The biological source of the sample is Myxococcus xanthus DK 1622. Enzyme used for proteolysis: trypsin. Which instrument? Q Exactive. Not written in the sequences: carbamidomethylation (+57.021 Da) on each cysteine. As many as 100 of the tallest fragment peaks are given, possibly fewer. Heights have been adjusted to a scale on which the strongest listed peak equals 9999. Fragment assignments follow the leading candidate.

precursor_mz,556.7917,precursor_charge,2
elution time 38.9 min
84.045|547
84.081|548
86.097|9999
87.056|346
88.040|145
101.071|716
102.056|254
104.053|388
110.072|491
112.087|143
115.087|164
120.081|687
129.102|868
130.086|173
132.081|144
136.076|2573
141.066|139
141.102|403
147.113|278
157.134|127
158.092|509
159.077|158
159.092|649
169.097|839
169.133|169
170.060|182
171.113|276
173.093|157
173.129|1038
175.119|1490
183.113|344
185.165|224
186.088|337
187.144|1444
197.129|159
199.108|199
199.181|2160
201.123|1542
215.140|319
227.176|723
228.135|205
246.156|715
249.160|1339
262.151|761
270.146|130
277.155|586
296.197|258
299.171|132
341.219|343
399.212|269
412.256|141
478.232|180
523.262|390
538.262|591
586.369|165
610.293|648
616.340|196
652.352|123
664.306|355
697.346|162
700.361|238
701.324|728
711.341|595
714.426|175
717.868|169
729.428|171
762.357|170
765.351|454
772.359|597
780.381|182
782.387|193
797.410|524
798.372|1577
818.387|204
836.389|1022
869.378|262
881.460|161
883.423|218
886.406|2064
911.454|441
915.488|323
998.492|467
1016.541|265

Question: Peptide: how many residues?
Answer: 9 residues.

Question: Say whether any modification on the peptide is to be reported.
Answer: No modifications to list.

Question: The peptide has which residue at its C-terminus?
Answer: Arginine, i.e. R.

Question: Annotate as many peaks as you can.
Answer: [(175.119, "y1+ +R"), (246.156, "y2+ +A"), (538.262, "y4+ +YE"), (701.324, "y5+ +Y"), (772.359, "y6+ +A"), (886.406, "y7+ +N"), (227.176, "b2+ +LL"), (341.219, "b3+ +N"), (412.256, "b4+ +A"), (158.092, "y1-NH3+"), (869.378, "y7-NH3+"), (199.181, "a2+"), (186.088, "NA internal"), (228.135, "LN internal"), (299.171, "LNA internal"), (84.045, "imm. E-H2O"), (86.097, "imm. L/I"), (87.056, "imm. N"), (102.056, "imm. E"), (112.087, "imm. R-NH3"), (136.076, "imm. Y")]

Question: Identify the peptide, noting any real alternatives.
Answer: LLNAYYEAR
Match probability: 0.99

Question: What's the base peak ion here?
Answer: At m/z 86.097 the ion is imm. L/I, which denotes the immonium ion of leucine or isoleucine.

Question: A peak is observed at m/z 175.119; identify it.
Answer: Ion y1+ is the peak at m/z 175.119: the last residue (R), charge 1+.

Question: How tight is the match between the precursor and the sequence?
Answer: The calculated m/z comes out at 556.7904, for an error of +2.4 ppm.

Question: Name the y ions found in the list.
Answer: y1, y2, y4, y5, y6 and y7.